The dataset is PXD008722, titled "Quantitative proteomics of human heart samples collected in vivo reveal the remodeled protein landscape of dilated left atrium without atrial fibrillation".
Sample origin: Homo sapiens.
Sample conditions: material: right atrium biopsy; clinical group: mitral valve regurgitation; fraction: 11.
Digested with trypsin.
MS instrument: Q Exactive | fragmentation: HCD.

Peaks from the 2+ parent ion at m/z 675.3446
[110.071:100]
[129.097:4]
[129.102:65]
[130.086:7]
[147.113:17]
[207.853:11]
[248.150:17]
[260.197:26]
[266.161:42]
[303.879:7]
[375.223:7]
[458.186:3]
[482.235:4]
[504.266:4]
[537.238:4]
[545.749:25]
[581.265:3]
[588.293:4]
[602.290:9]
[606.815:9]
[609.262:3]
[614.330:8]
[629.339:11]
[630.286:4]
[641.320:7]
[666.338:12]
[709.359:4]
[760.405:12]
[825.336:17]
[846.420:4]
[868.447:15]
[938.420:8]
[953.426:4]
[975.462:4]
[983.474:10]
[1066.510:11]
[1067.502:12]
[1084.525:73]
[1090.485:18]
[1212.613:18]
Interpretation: HKTDLNHEN(+0.98)LK
Confidence in the match: 99%
Molecular formula: C57H92N18O20 | Monoisotopic mass: 1348.6735 Da | Precursor mass error: +0.8 ppm | Share of listed intensity explained: 84% | Backbone bonds with an ion: 9 of 10 | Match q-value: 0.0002 | Source protein: Creatine kinase M-type (CKM, P06732) | Organism: Homo sapiens
Assignments:
mz,ion
110.071,immonium H
129.102,y1-H2O
130.086,y1-NH3
147.113,y1
248.150,b2-H2O
260.197,y2
266.161,b2
375.223,y3
482.235,b4
504.266,y4
537.238,b9-NH3^2+
545.749,b9^2+
602.290,b10^2+
606.815,y10^2+
641.320,y5
666.338,parent-H2O^2+
709.359,b6
846.420,b7
868.447,y7
975.462,b8
983.474,y8
1066.510,y9-H2O
1067.502,y9-NH3
1084.525,y9
1090.485,b9
1212.613,y10